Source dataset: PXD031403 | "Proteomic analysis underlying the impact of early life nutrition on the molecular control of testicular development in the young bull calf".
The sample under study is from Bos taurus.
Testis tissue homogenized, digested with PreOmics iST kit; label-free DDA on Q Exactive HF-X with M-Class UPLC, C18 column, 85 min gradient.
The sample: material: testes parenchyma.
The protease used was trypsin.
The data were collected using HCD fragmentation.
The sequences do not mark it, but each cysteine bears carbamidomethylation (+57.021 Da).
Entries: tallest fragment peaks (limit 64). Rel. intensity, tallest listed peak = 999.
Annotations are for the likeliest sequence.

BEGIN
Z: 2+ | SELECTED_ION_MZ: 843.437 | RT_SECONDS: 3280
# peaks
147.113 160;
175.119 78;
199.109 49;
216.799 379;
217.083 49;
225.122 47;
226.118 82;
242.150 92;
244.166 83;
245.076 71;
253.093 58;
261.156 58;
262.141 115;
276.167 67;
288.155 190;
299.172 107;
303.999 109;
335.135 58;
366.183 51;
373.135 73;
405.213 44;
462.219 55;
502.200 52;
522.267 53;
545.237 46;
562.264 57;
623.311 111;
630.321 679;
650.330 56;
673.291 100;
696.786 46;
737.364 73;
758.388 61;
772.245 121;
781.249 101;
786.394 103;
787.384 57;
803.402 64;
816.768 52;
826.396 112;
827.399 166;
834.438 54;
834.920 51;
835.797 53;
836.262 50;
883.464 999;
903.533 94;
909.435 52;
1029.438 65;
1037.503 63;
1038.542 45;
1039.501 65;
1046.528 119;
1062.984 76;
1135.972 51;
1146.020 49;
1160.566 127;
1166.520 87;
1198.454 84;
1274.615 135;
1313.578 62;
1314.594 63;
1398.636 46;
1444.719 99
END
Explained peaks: 175.119 -> y1+, 225.122 -> b2-NH3+, 226.118 -> int(PQ), 242.150 -> b2+, 276.167 -> y2+, 299.172 -> b3+, 405.213 -> y3+, 623.311 -> b6-NH3+, 630.321 -> y5+, 803.402 -> b7+, 834.920 -> precursor-NH3++, 883.464 -> y8+, 1038.542 -> b10-H2O+, 1046.528 -> y9+, 1160.566 -> y10+, 1274.615 -> y11+, 1444.719 -> y13+
Peptide: LQGLNNYPGVPQETR
Match probability: 0.99
Modified residues: none
Elemental formula: C73H116N22O24
Theoretical neutral mass: 1684.8533 Da
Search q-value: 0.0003
From protein: Poly(ADP-ribose) polymerase family member 9 (PARP9, F6R6Y8)
Organism: Bos taurus
Observed mass: 1684.859 Da
Residues the ladder does not order: L1-Q2, P8-V10, P11-Q12
Apparently also in the isolation window: DEQFEQCVQNFNK, 2+, precursor 843.37. Ions: 147.113 -> y1+, 245.076 -> b2+, 261.156 -> y2+, 373.135 -> b3+, 522.267 -> y4+, 650.330 -> y5+, 1166.520 -> y9+